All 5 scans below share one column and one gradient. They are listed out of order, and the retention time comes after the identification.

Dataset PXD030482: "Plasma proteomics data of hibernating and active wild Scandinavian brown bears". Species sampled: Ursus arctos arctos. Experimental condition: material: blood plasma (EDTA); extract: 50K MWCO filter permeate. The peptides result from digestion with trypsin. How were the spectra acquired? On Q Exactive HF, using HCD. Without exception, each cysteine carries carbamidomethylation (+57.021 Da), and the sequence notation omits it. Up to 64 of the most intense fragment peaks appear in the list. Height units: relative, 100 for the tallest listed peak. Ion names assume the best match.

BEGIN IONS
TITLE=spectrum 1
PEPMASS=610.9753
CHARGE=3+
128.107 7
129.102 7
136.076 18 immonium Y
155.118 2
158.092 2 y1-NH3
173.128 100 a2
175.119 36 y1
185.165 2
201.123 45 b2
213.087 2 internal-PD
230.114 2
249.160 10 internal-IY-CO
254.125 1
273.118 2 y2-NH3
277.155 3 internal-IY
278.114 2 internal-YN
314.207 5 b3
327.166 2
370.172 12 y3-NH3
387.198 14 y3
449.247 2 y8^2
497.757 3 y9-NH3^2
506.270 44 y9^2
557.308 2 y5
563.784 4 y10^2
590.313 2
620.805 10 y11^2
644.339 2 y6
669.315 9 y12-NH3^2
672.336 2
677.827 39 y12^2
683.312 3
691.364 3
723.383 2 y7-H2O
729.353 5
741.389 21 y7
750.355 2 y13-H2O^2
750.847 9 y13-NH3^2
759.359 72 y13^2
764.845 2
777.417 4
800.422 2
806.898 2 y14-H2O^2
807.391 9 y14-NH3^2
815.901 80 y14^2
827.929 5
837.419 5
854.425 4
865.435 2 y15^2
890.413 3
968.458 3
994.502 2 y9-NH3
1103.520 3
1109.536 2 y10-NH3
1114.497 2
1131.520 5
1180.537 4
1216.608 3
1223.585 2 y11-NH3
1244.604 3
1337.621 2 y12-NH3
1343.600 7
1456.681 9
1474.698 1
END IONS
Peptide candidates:
* TVIYNNN(+0.98)NRPSGIPDR: 0.98
Elution time: 21.5 minutes

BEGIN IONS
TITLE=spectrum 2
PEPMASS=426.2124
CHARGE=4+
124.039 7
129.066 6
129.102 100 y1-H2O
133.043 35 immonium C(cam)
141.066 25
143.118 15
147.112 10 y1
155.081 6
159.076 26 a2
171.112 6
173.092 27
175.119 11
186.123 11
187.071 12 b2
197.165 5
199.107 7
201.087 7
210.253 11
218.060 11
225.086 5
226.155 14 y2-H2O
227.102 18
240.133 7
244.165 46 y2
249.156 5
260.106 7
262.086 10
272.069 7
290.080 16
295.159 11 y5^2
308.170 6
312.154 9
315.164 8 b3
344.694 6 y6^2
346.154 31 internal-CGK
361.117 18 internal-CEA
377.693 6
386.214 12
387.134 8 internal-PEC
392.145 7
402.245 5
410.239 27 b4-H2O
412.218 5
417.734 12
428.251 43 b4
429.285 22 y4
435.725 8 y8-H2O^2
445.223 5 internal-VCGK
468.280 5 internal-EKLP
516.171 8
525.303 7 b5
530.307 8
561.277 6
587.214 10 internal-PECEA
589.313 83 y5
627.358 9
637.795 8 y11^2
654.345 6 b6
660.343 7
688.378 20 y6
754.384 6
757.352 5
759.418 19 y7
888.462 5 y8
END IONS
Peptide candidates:
* GEKLPECEAVCGKPK: 0.99
Elution time: 18.8 minutes

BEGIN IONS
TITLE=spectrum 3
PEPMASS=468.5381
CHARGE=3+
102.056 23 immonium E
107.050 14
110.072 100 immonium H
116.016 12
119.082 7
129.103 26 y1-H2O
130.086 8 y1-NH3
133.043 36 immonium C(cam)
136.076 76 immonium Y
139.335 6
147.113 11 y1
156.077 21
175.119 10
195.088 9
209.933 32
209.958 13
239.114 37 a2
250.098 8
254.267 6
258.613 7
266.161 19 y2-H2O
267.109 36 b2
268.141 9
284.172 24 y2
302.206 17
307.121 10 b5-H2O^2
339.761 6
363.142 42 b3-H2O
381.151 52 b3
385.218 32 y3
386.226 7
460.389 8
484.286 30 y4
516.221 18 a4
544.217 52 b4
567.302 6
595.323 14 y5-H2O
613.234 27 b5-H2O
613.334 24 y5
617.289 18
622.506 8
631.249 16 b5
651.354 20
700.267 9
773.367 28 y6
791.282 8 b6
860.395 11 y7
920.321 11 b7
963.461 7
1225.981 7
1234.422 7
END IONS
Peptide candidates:
* HENYSCEVTHK: 0.99
Elution time: 17.2 minutes

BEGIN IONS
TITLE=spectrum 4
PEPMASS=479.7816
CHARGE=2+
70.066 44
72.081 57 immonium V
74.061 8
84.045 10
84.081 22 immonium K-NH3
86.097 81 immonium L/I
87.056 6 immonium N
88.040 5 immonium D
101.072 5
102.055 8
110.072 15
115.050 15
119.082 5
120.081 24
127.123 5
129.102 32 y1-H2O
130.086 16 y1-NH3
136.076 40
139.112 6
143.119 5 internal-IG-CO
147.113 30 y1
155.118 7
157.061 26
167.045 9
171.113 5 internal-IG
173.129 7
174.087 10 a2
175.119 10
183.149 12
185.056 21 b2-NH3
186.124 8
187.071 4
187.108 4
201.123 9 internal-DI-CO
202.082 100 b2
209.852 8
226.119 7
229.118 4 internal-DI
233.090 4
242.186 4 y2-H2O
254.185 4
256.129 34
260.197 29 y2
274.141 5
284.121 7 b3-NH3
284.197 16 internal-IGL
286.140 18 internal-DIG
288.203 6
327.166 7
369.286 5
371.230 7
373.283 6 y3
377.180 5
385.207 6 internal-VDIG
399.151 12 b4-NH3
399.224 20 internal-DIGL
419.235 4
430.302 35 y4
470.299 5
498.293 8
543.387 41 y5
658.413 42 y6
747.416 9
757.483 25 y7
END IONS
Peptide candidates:
* SNVDIGLIK: 0.99
Elution time: 27.7 minutes

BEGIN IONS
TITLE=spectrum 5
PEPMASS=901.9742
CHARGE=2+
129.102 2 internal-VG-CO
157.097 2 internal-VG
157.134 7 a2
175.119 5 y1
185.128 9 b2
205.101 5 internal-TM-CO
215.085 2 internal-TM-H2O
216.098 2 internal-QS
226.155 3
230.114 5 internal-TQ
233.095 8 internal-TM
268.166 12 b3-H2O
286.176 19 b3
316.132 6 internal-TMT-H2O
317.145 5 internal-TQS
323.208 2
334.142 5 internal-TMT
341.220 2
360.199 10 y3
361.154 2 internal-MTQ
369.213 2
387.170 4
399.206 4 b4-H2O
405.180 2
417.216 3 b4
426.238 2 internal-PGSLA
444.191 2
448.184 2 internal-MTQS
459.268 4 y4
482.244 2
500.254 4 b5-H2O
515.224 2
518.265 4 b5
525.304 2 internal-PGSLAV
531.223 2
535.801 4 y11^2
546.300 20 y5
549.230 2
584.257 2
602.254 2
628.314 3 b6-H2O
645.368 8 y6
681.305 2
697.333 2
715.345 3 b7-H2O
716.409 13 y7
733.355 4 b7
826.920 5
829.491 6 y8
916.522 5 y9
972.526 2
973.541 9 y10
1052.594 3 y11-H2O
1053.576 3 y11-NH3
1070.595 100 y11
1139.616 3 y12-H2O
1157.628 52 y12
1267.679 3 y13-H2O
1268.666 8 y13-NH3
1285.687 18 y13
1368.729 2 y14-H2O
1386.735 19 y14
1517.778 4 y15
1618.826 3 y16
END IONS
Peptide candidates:
* AITMTQSPGSLAVSVGQR: 0.99
Elution time: 29.3 minutes